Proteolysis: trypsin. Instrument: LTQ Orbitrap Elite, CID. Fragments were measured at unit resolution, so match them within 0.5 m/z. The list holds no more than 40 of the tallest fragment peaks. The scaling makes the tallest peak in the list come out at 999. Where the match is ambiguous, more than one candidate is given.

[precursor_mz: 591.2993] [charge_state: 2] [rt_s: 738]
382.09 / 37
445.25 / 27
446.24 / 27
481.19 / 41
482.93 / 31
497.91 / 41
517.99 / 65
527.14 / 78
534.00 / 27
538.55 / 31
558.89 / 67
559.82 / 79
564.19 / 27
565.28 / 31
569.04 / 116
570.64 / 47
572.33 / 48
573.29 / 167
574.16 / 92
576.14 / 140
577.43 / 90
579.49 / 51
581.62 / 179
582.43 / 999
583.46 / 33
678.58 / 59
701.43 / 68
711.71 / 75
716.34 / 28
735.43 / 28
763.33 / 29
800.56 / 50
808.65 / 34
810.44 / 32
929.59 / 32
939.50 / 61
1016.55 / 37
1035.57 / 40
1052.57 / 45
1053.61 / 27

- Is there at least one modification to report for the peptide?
  Yes, specifically formylation on the N-terminus.

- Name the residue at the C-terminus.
  Residue: lysine (K).

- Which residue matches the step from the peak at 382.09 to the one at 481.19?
  They sit 99.10 apart, and that matches valine (V) (residue mass 99.07).

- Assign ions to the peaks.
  {"445.25": "y4", "573.29": "y5", "701.43": "y6", "800.56": "y7", "929.59": "y8", "1016.55": "y9", "382.09": "b3", "481.19": "b4", "1035.57": "b9", "582.43": "parent-H2O++"}

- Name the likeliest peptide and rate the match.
  [Formyl]-HSEVQQANLK (probable, 85%)

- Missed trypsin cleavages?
  It has none.

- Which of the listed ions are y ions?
  y4, y5, y6, y7, y8 and y9.

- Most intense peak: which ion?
  Ion parent-H2O++ is the peak at m/z 582.43: the whole peptide after loss of water.